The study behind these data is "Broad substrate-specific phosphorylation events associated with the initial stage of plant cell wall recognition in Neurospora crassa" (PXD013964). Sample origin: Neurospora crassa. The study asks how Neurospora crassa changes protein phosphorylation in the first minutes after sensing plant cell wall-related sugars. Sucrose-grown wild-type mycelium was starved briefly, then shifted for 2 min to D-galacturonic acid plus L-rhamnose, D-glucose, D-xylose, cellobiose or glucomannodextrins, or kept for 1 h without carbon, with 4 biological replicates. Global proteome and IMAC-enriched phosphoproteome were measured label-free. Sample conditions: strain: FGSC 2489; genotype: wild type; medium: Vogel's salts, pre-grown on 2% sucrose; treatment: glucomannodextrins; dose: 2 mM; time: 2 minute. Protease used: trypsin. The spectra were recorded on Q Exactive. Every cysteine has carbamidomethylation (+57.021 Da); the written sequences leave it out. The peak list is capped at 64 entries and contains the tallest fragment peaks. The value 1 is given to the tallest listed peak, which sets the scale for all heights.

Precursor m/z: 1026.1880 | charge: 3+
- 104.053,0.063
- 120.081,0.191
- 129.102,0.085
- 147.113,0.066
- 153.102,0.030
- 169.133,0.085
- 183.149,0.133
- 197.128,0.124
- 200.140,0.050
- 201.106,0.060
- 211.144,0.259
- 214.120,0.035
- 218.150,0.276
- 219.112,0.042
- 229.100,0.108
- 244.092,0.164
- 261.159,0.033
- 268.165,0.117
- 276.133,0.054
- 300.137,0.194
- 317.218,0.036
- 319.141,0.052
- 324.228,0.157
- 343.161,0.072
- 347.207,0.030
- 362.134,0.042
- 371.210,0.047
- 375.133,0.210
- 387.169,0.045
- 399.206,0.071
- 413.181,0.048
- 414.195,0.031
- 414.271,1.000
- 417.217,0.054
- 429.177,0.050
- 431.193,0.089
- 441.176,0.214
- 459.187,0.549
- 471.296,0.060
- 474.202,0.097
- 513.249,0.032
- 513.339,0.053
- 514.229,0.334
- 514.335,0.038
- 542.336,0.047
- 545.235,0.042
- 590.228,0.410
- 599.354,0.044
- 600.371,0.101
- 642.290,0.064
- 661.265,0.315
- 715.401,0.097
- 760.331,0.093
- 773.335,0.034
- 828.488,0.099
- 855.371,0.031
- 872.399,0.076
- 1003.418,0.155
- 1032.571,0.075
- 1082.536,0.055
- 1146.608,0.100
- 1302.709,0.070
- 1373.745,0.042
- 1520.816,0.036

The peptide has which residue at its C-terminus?
Lysine, symbol K.

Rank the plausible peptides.
- [Gln->pyro-Glu]-QYSPMAVNEMVPLIFAGVNGFLDSVPVAK (prob. 99%)

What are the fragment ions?
ion	m/z
immonium M	104.05
immonium F	120.08
y1-H2O	129.10
y1	147.11
internal VP-CO	169.13
internal PL-CO	183.15
internal VP	197.13
y2-H2O	200.14
internal PM-CO	201.11
internal PL	211.14
internal VN	214.12
y2	218.15
internal FA	219.11
internal PM	229.10
internal NE	244.09
internal IF	261.16
internal PVA	268.17
internal FAG	276.13
internal PMA	300.14
y3	317.22
internal NGF	319.14
internal PLI	324.23
internal VNE	343.16
b3	362.13
internal NEM	375.13
internal SPMA	387.17
internal PMAV	399.21
internal AVNE	414.20
y4	414.27
a4	431.19
b4-H2O	441.18
b4	459.19
internal PLIF	471.30
internal VNEM	474.20
internal PMAVN	513.25
y5	513.34
internal PLIFA	542.34
b5	590.23
internal PLIFAG	599.35
y6	600.37
internal PMAVNE	642.29
b6	661.27
y7	715.40
b7	760.33
y8	828.49
b9	1003.42
y10	1032.57
y11	1146.61
y13	1302.71
y14	1373.75
y15	1520.82

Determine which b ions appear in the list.
b3, b4, b5, b6, b7 and b9.